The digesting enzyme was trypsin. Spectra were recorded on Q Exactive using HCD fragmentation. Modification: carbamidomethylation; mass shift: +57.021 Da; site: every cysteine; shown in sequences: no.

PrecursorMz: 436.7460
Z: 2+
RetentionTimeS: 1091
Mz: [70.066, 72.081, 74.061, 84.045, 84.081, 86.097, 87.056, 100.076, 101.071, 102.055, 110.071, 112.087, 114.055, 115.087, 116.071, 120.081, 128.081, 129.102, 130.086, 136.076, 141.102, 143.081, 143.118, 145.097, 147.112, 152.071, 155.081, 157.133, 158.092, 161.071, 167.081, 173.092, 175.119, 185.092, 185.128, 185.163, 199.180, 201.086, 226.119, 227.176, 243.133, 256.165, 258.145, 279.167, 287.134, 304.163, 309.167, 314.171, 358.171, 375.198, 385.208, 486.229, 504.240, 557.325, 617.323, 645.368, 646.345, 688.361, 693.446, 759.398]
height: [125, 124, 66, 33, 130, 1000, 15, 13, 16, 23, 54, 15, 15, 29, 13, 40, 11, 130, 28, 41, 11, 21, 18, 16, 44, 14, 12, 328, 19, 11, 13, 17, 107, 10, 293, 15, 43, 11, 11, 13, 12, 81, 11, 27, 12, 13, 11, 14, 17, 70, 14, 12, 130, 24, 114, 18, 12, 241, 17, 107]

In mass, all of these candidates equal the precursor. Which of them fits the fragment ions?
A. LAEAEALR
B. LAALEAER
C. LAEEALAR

Option B, LAALEAER. Matched b and y ions: 6 for A, 10 for B and 5 for C.

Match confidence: 99%
Fragment assignments: immonium L/I 86.097; a2 157.133; b2 185.128; y6 688.361; y4 504.240; y5 617.323; y7 759.398; y1 175.119; b3 256.165; y3 375.198; immonium E-H2O 84.045; int AA-CO 115.087; immonium E 102.055; int AA 143.081; y1-NH3 158.092; int EA-CO 173.092; y3-NH3 358.171; immonium R-NH3 112.087; int AALE 385.208; int ALE 314.171; y2 304.163; int LE 243.133; y4-H2O 486.229; y2-NH3 287.134; int EA 201.086; y5++ 309.167